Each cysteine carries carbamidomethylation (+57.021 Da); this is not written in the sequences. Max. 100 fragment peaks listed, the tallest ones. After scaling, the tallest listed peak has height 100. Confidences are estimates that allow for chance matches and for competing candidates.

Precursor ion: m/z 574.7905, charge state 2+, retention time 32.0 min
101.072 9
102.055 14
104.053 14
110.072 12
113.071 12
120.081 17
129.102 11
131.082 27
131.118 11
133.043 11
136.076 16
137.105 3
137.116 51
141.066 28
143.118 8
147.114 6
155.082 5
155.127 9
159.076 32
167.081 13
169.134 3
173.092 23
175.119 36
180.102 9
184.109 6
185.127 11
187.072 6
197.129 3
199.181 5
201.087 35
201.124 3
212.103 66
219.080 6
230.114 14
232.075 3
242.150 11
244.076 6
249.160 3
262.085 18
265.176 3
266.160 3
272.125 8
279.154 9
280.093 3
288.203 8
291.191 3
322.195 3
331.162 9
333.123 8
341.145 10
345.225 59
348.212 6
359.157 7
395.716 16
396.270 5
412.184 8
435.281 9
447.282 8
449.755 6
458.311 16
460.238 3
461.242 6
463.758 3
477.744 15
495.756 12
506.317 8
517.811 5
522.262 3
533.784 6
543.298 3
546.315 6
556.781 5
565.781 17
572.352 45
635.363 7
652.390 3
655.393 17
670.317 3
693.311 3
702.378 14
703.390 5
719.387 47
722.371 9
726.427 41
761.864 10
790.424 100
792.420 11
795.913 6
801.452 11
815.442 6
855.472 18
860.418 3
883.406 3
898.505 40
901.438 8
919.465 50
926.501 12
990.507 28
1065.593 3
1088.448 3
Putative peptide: GTAEAM[Oxidation]NLGIR
Est. probability: 0.99
Modified residues: oxidation on M6
Elemental formula: C46H81N15O17S
Monoisotopic mass: 1147.5656 Da
Precursor error: +0.8 ppm
Share of listed intensity explained: 62%
Bond coverage: 9 of 10
Protein match: 3-hydroxyisobutyrate dehydrogenase, mitochondrial (HIBADH, P31937)
Protein's organism: Homo sapiens
Peaks accounted for: {"imm E": 102.055, "imm M": 104.053, "a2": 131.082, "b2-H2O": 141.066, "internal TA-H2O": 155.082, "b2": 159.076, "internal TA": 173.092, "y1": 175.119, "internal AE": 201.087, "b3-H2O": 212.103, "internal AM[Oxidation]": 219.080, "b3": 230.114, "internal M[Oxidation]N": 262.085, "internal AEA": 272.125, "y2": 288.203, "a4": 331.162, "internal AM[Oxidation]N": 333.123, "b4-H2O": 341.145, "y3": 345.225, "b4": 359.157, "y7 2+": 395.716, "b5-H2O": 412.184, "y4": 458.311, "y8 2+": 460.238, "y9-CH4SO 2+": 463.758, "y9 2+": 495.756, "prec-H2O 2+": 565.781, "y5": 572.352, "y6-CH4SO": 655.393, "y6": 719.387, "y7-CH4SO": 726.427, "y7": 790.424, "y8-CH4SO": 855.472, "y8": 919.465, "y9-CH4SO": 926.501, "y9": 990.507}

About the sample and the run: The sample was sourced from Homo sapiens. The sample: strain: Jurkat; extract: K-GG peptide immunoprecipitation; method: SILAC triple labelling (light/medium/heavy), basic reversed-phase fractionation; fraction: basic reversed-phase fraction 7. MS2 fragmentation method: HCD.